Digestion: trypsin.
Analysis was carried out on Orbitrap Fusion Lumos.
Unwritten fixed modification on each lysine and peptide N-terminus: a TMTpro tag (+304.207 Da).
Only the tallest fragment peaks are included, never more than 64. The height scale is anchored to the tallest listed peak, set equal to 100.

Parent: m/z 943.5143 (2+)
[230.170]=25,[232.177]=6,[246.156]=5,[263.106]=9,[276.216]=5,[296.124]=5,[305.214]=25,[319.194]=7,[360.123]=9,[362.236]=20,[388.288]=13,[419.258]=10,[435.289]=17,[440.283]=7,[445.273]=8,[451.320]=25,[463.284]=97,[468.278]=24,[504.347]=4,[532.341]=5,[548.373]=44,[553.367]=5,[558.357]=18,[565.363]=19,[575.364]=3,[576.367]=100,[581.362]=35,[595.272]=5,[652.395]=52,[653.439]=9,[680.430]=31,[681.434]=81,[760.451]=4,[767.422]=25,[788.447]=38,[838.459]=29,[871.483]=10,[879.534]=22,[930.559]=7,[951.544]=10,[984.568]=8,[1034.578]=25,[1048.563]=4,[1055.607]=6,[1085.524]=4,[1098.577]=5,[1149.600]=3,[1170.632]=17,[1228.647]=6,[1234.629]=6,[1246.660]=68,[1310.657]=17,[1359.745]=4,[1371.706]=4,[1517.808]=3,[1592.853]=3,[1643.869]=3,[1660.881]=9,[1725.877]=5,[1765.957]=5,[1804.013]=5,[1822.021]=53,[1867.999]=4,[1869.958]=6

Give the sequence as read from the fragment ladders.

Precursor m/z = 943.5143, charge = 2+, neutral mass = 1885.014 Da.

Start at 19.018 (water plus a proton) and follow the y series from the C-terminus:
y1 451.320: +432.302 = K(+304.21)
y2 565.363: +114.043 = N
y3 652.395: +87.032 = S
y4 767.422: +115.027 = D
y5 838.459: +71.037 = A
y6 951.544: +113.085 = L/I
y7 1098.577: +147.033 = M(+15.99)
y9 1310.657: +212.080 = a gap (could be D + P, in either order)
Last y -> MH+ (whole peptide): 575.36 = an open gap

b series, read from the N-terminus, starting from a proton (1.007):
b1 362.236: +361.229 = G with the terminal +304.21
b2 463.284: +101.048 = T
b3 576.367: +113.083 = L/I
b5 788.447: +212.080 = a gap (could be D + P, in either order)
b7 1048.563: +260.116 = a gap (could be L/I + M(+15.99), or P + Y, in either order)
b? 1234.629: +186.066 = a gap (could be W, or A + D, or E + G, in either order)
From: last b ion; to: whole peptide (MH+ - H2O); difference: 633.38 = an open gap

Combined: GTL<gap 212.080>M[+15.9949]LADSNK. These steps give only the mass of each gap. Any L could be I.

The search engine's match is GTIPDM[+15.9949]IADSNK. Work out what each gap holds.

PD weighs 212.080, for the gap of 212.080.
The whole peptide comes to 1885.011 Da, against 1885.014 measured.

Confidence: 0.99
Identified fragments: 576.367: b3+, 463.284: b2+, 1246.660: y9-CH4SO+, 652.395: y3+, 548.373: a3+, 788.447: b5+, 838.459: y5+, 1034.578: y7-CH4SO+, 451.320: y1+, 767.422: y4+, 305.214: intact tag, 362.236: b1+, 565.363: y2+, 558.357: b3-H2O+, 435.289: a2+, 1310.657: y9+, 1170.632: b9-CH4SO+, 871.483: b6-CH4SO+, 951.544: y6+, 360.123: int(PDM[+15.9949]), 445.273: b2-H2O+, 984.568: b7-CH4SO+, 1234.629: b9+, 1055.607: b8-CH4SO+, 1098.577: y7+, 1048.563: b7+, 760.451: a5+, 1371.706: b11-CH4SO+, 1359.745: y10-CH4SO+, 1149.600: y8-CH4SO+